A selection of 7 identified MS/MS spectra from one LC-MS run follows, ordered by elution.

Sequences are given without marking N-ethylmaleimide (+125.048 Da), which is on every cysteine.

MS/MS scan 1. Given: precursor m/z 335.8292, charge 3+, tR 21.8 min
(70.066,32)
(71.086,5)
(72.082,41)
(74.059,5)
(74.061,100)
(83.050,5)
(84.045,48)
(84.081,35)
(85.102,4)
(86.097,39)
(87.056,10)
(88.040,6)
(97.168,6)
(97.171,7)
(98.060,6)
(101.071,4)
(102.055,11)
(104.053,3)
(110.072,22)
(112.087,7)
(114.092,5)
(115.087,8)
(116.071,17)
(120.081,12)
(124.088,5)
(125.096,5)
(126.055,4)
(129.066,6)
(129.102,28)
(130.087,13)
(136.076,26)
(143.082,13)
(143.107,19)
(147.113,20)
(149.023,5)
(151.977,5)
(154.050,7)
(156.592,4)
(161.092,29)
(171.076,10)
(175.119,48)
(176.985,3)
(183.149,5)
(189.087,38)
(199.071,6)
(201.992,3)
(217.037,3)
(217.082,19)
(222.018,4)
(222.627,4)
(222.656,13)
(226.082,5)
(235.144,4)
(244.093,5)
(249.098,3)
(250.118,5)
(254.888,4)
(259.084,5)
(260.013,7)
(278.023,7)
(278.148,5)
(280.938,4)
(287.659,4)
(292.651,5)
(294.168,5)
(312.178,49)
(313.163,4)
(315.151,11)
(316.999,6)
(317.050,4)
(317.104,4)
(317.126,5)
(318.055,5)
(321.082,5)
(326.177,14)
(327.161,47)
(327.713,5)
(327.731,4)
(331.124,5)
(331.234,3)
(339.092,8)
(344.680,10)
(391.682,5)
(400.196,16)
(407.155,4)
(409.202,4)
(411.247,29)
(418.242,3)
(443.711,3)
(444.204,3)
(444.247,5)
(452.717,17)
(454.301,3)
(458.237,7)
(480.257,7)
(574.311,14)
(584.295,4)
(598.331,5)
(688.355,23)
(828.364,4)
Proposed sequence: TSENYVHR
Confidence: very high
Share of listed intensity explained: 51% | Protein's organism: Drosophila melanogaster | Precursor neutral mass: 1004.466 Da
Matched peaks: 175.119 -> y1 +R, 312.178 -> y2 +H, 156.592 -> y2²⁺, 411.247 -> y3 +V, 574.311 -> y4 +Y, 287.659 -> y4²⁺, 688.355 -> y5 +N, 344.680 -> y5²⁺, 409.202 -> y6²⁺ +E, 452.717 -> y7²⁺ +S, 189.087 -> b2 +TS, 294.168 -> y2-H2O, 400.196 -> y6-H2O²⁺, 443.711 -> y7-H2O²⁺, 444.204 -> y7-NH3²⁺, 171.076 -> b2-H2O, 74.061 -> a1, 161.092 -> a2, 199.071 -> internal SE-H2O, 217.082 -> internal SE, 226.082 -> internal EN-H2O, 244.093 -> internal EN, 331.124 -> internal SEN, 407.155 -> internal ENY, 72.082 -> imm V, 84.045 -> imm E-H2O, 87.056 -> imm N, 102.055 -> imm E, 110.072 -> imm H, 112.087 -> imm R-NH3, 136.076 -> imm Y

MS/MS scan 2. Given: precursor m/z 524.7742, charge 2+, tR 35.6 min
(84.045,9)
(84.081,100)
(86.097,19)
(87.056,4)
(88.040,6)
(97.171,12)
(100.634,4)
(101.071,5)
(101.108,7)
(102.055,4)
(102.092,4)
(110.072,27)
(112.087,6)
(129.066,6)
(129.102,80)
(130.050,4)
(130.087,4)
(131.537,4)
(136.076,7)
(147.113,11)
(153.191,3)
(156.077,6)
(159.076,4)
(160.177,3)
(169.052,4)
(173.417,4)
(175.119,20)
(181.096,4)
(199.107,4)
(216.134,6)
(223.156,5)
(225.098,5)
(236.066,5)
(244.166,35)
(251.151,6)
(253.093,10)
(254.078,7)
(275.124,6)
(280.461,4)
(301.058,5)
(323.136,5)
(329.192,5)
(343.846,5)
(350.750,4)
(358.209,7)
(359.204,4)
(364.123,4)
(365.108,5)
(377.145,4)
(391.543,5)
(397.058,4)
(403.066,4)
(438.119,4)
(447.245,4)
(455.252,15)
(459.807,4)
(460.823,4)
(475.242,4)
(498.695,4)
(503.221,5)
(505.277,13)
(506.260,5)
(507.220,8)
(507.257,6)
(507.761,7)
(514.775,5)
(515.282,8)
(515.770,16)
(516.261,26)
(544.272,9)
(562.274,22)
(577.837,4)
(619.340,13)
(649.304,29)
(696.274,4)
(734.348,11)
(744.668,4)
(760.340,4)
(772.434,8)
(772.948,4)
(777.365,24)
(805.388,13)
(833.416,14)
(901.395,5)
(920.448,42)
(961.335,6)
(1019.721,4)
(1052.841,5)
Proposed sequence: KSVNDFNPK
Confidence: very high
Share of listed intensity explained: 46% | Precursor neutral mass: 1047.534 Da
Matched peaks: 147.113 -> y1 +K, 244.166 -> y2 +P, 358.209 -> y3 +N, 505.277 -> y4 +F, 734.348 -> y6 +ND, 833.416 -> y7 +V, 920.448 -> y8 +S, 216.134 -> b2 +KS, 544.272 -> b5 +VND, 805.388 -> b7 +FN, 129.102 -> y1-H2O, 130.087 -> y1-NH3, 199.107 -> b2-NH3, 101.108 -> a1, 515.770 -> p-H2O²⁺, 516.261 -> p-NH3²⁺, 377.145 -> internal NDF, 84.081 -> imm K-NH3, 87.056 -> imm N, 88.040 -> imm D

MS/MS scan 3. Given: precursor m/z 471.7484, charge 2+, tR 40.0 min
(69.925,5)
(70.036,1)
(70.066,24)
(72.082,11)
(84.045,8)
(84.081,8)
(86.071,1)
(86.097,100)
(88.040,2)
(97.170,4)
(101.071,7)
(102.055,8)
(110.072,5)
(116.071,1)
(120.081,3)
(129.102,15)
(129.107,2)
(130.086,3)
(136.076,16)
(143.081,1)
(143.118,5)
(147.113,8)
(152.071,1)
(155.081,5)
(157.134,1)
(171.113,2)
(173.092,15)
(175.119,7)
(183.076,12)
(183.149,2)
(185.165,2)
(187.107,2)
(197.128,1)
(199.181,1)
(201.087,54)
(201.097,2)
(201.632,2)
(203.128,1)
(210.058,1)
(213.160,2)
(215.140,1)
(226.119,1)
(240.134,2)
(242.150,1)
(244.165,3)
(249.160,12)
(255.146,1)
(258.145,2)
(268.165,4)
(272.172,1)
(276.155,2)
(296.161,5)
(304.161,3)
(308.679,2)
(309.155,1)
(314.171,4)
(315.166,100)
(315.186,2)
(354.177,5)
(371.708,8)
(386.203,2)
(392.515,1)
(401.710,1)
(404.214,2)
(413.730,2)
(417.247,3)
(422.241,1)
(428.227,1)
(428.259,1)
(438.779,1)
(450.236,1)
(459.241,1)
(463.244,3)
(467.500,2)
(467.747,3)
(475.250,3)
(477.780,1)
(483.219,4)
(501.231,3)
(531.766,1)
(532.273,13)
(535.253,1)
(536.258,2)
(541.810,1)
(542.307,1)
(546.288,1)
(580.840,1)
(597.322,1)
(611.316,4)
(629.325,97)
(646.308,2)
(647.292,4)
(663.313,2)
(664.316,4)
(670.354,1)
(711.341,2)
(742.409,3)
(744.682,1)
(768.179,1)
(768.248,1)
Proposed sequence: EALPGAQEK
Confidence: very high
Share of listed intensity explained: 76% | Precursor neutral mass: 941.482 Da
Matched peaks: 147.113 -> y1 +K, 276.155 -> y2 +E, 404.214 -> y3 +Q, 475.250 -> y4 +A, 532.273 -> y5 +G, 629.325 -> y6 +P, 315.166 -> y6²⁺, 742.409 -> y7 +L, 371.708 -> y7²⁺, 201.087 -> b2 +EA, 314.171 -> b3 +L, 129.102 -> y1-H2O, 130.086 -> y1-NH3, 258.145 -> y2-H2O, 386.203 -> y3-H2O, 611.316 -> y6-H2O, 183.076 -> b2-H2O, 296.161 -> b3-H2O, 450.236 -> b5-H2O, 102.055 -> a1, 173.092 -> a2, 155.081 -> internal PG, 226.119 -> internal PGA, 268.165 -> internal LPG, 354.177 -> internal PGAQ, 483.219 -> internal PGAQE, 70.066 -> imm P, 84.045 -> imm E-H2O, 84.081 -> imm K-NH3, 86.097 -> imm L/I, 101.071 -> imm Q

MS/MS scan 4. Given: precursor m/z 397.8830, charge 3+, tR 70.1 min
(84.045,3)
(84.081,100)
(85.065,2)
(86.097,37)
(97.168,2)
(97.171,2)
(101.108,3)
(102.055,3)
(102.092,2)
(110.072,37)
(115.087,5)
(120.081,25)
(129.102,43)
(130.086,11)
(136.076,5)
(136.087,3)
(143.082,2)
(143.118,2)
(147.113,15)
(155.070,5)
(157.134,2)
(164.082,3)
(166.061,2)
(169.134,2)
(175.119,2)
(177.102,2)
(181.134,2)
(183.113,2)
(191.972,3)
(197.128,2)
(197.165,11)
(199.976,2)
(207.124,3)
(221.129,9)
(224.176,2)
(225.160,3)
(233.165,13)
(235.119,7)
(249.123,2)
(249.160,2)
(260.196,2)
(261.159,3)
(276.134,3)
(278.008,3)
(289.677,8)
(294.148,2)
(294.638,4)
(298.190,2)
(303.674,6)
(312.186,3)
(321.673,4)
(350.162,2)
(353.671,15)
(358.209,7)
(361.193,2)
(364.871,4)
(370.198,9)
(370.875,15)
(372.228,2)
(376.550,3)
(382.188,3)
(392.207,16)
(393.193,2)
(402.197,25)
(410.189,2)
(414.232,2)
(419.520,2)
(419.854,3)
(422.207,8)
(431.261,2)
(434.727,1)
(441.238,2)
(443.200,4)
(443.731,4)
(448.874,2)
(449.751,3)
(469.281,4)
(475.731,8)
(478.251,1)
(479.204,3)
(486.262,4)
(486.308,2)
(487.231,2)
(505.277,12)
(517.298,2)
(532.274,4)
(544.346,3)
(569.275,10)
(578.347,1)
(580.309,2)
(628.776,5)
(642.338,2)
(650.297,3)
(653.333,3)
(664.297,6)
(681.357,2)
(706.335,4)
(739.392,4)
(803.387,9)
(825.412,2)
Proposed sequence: KIFPHFGAM(ox)K
Confidence: very high
Share of listed intensity explained: 68% | Protein's organism: Drosophila melanogaster | Precursor neutral mass: 1190.627 Da
Matched peaks: 147.113 -> y1 +K, 294.148 -> y2 +M(ox), 422.207 -> y4 +GA, 569.275 -> y5 +F, 706.335 -> y6 +H, 353.671 -> y6²⁺, 803.387 -> y7 +P, 402.197 -> y7²⁺, 475.731 -> y8²⁺ +F, 532.274 -> y9²⁺ +I, 486.308 -> b4, 312.186 -> b5²⁺ +H, 414.232 -> b7²⁺ +FG, 449.751 -> b8²⁺ +A, 129.102 -> y1-H2O, 130.086 -> y1-NH3, 358.209 -> y4-CH4SO, 505.277 -> y5-CH4SO, 642.338 -> y6-CH4SO, 321.673 -> y6-CH4SO²⁺, 739.392 -> y7-CH4SO, 370.198 -> y7-CH4SO²⁺, 443.731 -> y8-CH4SO²⁺, 224.176 -> b2-H2O, 225.160 -> b2-NH3, 372.228 -> b3-NH3, 469.281 -> b4-NH3, 303.674 -> b5-NH3²⁺, 441.238 -> b8-NH3²⁺, 101.108 -> a1, 376.550 -> p-CH4SO³⁺, 392.207 -> p-NH3³⁺, 276.134 -> internal FGA, 382.188 -> internal FPH, 84.081 -> imm K-NH3, 86.097 -> imm L/I, 110.072 -> imm H, 120.081 -> imm F

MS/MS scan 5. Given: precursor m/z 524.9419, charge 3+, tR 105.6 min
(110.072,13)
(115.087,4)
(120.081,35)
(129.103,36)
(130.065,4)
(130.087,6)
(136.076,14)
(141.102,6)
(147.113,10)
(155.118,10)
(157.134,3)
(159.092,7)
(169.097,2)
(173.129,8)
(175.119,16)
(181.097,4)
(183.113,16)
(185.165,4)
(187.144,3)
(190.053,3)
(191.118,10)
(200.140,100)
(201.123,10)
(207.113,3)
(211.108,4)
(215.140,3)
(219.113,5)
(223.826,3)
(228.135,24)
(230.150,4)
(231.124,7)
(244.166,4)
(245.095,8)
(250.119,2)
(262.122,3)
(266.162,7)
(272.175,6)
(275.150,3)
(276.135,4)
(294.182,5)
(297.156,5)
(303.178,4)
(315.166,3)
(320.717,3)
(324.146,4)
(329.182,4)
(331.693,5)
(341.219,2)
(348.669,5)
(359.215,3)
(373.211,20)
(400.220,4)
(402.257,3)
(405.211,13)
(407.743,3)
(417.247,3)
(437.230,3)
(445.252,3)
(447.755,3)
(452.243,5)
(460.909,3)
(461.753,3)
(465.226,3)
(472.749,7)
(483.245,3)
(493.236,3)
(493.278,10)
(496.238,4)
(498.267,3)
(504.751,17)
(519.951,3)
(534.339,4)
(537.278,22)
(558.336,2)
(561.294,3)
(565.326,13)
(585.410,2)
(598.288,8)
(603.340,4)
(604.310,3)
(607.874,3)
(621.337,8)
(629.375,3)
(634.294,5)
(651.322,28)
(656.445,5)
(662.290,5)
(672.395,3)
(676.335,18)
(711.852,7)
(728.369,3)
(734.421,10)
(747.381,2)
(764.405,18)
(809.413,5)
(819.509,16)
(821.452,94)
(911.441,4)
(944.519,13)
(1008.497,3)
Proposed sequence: KHWLPM(ox)LNYAQR
Confidence: very high
Share of listed intensity explained: 25% | Protein's organism: Drosophila melanogaster | Precursor neutral mass: 1571.804 Da
Matched peaks: 175.119 -> y1 +R, 303.178 -> y2 +Q, 537.278 -> y4 +YA, 651.322 -> y5 +N, 764.405 -> y6 +L, 911.441 -> y7 +M(ox), 1008.497 -> y8 +P, 504.751 -> y8²⁺, 561.294 -> y9²⁺ +L, 266.162 -> b2 +KH, 452.243 -> b3 +W, 565.326 -> b4 +L, 331.693 -> b5²⁺ +P, 809.413 -> b6 +M(ox), 405.211 -> b6²⁺, 461.753 -> b7²⁺ +L, 634.294 -> y5-NH3, 747.381 -> y6-NH3, 472.749 -> y8-CH4SO²⁺, 496.238 -> y8-NH3²⁺, 437.230 -> internal HWL, 110.072 -> imm H, 136.076 -> imm Y, 159.092 -> imm W
Probable co-eluting peptide: NISLQAQFK (2+, m/z 524.79): 147.113 -> y1, 228.135 -> b2, 294.182 -> y2, 315.166 -> b3, 493.278 -> y4, 621.337 -> y5, 734.421 -> y6, 821.452 -> y7

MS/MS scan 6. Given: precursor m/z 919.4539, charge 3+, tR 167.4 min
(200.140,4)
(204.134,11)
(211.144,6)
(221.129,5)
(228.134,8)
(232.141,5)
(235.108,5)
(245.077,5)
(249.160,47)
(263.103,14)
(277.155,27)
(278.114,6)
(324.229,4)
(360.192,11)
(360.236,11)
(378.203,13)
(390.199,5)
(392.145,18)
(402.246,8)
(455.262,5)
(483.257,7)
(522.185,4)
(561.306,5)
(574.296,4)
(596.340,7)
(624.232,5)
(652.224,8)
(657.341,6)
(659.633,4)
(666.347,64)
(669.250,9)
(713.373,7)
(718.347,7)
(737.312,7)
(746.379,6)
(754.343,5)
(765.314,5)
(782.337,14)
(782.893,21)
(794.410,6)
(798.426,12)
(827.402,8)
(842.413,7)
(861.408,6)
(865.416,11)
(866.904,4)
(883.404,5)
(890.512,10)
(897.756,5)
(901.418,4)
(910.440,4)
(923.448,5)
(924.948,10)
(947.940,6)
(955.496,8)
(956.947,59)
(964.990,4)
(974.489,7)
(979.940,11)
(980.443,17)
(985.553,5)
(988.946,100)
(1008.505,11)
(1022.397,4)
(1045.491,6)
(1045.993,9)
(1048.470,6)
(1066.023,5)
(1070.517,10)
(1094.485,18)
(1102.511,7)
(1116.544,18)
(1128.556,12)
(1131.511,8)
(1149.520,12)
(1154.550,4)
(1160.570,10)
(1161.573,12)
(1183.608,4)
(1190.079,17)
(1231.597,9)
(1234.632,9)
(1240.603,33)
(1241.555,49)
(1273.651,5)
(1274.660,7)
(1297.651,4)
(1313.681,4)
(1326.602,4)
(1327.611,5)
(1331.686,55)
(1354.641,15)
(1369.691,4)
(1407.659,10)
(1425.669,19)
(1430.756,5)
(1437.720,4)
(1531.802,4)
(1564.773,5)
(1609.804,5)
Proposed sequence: YLTFTDSPYHTVPPTIEKFEADGK
Confidence: very high
Share of listed intensity explained: 36% | Protein's organism: Drosophila melanogaster | Precursor neutral mass: 2755.340 Da
Matched peaks: 204.134 -> y2 +GK, 390.199 -> y4 +AD, 794.410 -> y7 +KFE, 923.448 -> y8 +E, 1234.632 -> y11 +PTI, 1331.686 -> y12 +P, 666.347 -> y12²⁺, 1430.756 -> y13 +V, 1531.802 -> y14 +T, 964.990 -> y17²⁺ +PYH, 1008.505 -> y18²⁺ +S, 1066.023 -> y19²⁺ +D, 1116.544 -> y20²⁺ +T, 1190.079 -> y21²⁺ +F, 1240.603 -> y22²⁺ +T, 827.402 -> y22³⁺, 277.155 -> b2 +YL, 378.203 -> b3 +T, 1326.602 -> b11, 1425.669 -> b12 +V, 1313.681 -> y12-H2O, 657.341 -> y12-H2O²⁺, 1231.597 -> y22-H2O²⁺, 360.192 -> b3-H2O, 1407.659 -> b12-H2O, 249.160 -> a2, 1327.611 -> b11 iso1

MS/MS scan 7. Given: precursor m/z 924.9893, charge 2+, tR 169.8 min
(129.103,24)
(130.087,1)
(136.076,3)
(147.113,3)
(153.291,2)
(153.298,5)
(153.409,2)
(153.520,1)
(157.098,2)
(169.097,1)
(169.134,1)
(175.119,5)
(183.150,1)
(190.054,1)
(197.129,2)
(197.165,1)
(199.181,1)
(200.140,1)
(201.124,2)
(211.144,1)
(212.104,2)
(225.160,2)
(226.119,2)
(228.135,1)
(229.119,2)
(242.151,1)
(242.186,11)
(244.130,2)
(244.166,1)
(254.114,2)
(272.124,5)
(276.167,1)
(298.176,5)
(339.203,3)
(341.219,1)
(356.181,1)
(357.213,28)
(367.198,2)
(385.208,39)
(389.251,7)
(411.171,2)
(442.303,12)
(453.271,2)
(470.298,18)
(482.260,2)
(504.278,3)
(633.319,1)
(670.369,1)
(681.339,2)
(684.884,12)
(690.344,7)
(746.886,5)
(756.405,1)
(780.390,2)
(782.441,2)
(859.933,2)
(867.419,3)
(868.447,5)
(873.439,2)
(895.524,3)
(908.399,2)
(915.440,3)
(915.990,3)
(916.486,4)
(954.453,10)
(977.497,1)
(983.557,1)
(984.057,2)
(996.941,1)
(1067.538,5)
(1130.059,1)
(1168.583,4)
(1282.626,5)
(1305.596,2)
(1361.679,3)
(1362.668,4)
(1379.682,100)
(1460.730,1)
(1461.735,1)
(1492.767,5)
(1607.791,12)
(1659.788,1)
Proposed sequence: IKDIPNTLSSFEDLTR
Confidence: very high
Share of listed intensity explained: 66% | Protein's organism: Drosophila melanogaster | Precursor neutral mass: 1847.964 Da
Matched peaks: 175.119 -> y1 +R, 276.167 -> y2 +T, 389.251 -> y3 +L, 504.278 -> y4 +D, 633.319 -> y5 +E, 780.390 -> y6 +F, 867.419 -> y7 +S, 954.453 -> y8 +S, 1067.538 -> y9 +L, 1168.583 -> y10 +T, 1282.626 -> y11 +N, 1379.682 -> y12 +P, 690.344 -> y12²⁺, 1492.767 -> y13 +I, 746.886 -> y13²⁺, 1607.791 -> y14 +D, 868.447 -> y15²⁺ +K, 242.186 -> b2 +IK, 357.213 -> b3 +D, 470.298 -> b4 +I, 782.441 -> b7 +PNT, 895.524 -> b8 +L, 1460.730 -> b13, 1361.679 -> y12-H2O, 681.339 -> y12-H2O²⁺, 859.933 -> y15-NH3²⁺, 225.160 -> b2-NH3, 339.203 -> b3-H2O, 453.271 -> b4-NH3, 442.303 -> a4, 915.990 -> p-H2O²⁺, 183.150 -> internal IP-CO, 201.124 -> internal LS, 211.144 -> internal IP, 212.104 -> internal PN, 229.119 -> internal DI, 244.130 -> internal KD, 916.486 -> p-H2O²⁺ iso1, 1461.735 -> b13 iso1

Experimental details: Sampled organism(s): Drosophila melanogaster. Recorded for this sample: strain: S2R+; material: cells; genotype: control knockdown (lacZ dsRNA). Proteolytic enzyme: trypsin. Spectra were recorded on Q Exactive Plus using HCD fragmentation.